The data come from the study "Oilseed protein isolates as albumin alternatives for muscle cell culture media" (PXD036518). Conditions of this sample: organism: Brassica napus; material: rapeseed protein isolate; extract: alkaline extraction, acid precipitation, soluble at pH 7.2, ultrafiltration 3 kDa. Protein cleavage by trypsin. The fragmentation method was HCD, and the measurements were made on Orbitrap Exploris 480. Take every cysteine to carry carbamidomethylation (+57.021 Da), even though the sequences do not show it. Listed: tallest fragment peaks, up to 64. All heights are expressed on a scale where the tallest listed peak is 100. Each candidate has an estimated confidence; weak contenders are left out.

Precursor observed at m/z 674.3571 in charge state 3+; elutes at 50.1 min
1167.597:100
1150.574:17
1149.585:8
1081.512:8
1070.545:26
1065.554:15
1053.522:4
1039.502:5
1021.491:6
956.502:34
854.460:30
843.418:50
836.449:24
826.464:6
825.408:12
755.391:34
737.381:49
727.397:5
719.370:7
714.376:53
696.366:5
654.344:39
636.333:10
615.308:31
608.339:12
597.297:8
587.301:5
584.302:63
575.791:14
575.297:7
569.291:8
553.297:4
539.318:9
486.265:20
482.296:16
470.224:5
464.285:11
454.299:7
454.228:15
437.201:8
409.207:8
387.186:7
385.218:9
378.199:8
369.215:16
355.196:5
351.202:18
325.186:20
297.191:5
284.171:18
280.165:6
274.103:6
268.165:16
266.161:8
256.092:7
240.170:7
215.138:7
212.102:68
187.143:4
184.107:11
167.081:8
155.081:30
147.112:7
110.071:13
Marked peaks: y1 +K = 147.112, y2 +H = 284.171, y3 +T = 385.218, y4 +T = 486.265, y5 +E = 615.308, y6 +V = 714.376, y7 +E = 843.418, y8 +L = 956.502, y9 +N = 1070.545, y10 +P = 1167.597, y10(2+) = 584.302, b2 +PG = 155.081, b3 +I = 268.165, b4 +T = 369.215, b5 +L = 482.296, b6 +G = 539.318, b7 +D = 654.344, b8 +T = 755.391, b9 +V = 854.460, b11 +PN = 1065.554, y2-H2O = 266.161, y3-H2O(2+) = 184.107, y5-H2O = 597.297, y6-H2O = 696.366, y7-H2O = 825.408, y9-NH3 = 1053.522, y10-H2O = 1149.585, y10-NH3 = 1150.574, y10-H2O(2+) = 575.297, y10-NH3(2+) = 575.791, b4-H2O = 351.202, b5-H2O = 464.285, b7-H2O = 636.333, b8-H2O = 737.381, b9-H2O = 836.449, a3 = 240.170, a5 = 454.299, a8 = 727.397, a9 = 826.464, internal IT-CO = 187.143, internal PN = 212.102, internal IT = 215.138, internal GDT-H2O = 256.092, internal GDT = 274.103, internal PNL = 325.186, internal TLGD = 387.186, internal PNLE = 454.228, internal PNLEV = 553.297, H immonium = 110.071
Proposed peptide: PGITLGDTVPNLEVETTHK [firm]
Calculated mass: 2020.0477 Da; Error: +0.9 ppm; Matched intensity: 91%; Cleavages seen: 17 of 18; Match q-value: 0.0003